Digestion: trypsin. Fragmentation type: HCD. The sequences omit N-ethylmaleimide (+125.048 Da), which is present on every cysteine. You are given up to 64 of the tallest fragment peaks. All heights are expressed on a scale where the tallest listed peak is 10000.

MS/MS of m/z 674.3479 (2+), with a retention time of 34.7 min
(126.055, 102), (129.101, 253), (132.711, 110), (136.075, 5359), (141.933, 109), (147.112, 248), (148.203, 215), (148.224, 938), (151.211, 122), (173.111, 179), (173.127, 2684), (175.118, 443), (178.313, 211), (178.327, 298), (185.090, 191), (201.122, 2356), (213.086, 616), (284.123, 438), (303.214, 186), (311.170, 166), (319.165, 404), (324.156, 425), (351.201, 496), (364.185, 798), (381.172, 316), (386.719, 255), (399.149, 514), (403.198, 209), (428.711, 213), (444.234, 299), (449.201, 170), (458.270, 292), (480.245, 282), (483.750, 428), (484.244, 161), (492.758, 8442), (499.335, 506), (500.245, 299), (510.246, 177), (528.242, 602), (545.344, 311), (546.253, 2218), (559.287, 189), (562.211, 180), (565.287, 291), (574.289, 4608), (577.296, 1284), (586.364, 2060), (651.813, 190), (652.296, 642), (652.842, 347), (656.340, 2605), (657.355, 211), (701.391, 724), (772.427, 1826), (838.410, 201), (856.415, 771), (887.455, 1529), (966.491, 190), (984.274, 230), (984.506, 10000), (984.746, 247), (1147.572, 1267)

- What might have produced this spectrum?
  #1 SLYPDADSPVRK, 99%

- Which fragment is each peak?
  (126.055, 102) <?>, (129.101, 253) <y1-H2O>, (132.711, 110) <?>, (136.075, 5359) <imm Y>, (141.933, 109) <?>, (147.112, 248) <y1>, (148.203, 215) <?>, (148.224, 938) <?>, (151.211, 122) <?>, (173.111, 179) <?>, (173.127, 2684) <a2>, (175.118, 443) <?>, (178.313, 211) <?>, (178.327, 298) <?>, (185.090, 191) <SP internal>, (201.122, 2356) <b2>, (213.086, 616) <PD internal>, (284.123, 438) <PDA internal>, (303.214, 186) <y2>, (311.170, 166) <?>, (319.165, 404) <?>, (324.156, 425) <?>, (351.201, 496) <y6(2+)>, (364.185, 798) <b3>, (381.172, 316) <?>, (386.719, 255) <y7(2+)>, (399.149, 514) <PDAD internal>, (403.198, 209) <?>, (428.711, 213) <?>, (444.234, 299) <y8(2+)>, (449.201, 170) <?>, (458.270, 292) <?>, (480.245, 282) <?>, (483.750, 428) <y9-H2O(2+)>, (484.244, 161) <y9-NH3(2+)>, (492.758, 8442) <y9(2+)>, (499.335, 506) <y4>, (500.245, 299) <?>, (510.246, 177) <?>, (528.242, 602) <?>, (545.344, 311) <?>, (546.253, 2218) <?>, (559.287, 189) <?>, (562.211, 180) <?>, (565.287, 291) <y10-H2O(2+)>, (574.289, 4608) <y10(2+)>, (577.296, 1284) <?>, (586.364, 2060) <y5>, (651.813, 190) <?>, (652.296, 642) <?>, (652.842, 347) <?>, (656.340, 2605) <?>, (657.355, 211) <?>, (701.391, 724) <y6>, (772.427, 1826) <y7>, (838.410, 201) <?>, (856.415, 771) <?>, (887.455, 1529) <y8>, (966.491, 190) <y9-H2O>, (984.274, 230) <?>, (984.506, 10000) <y9>, (984.746, 247) <?>, (1147.572, 1267) <y10>

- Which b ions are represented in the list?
  b2 and b3.

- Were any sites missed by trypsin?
  No cut occurred after R11, so the count is 1.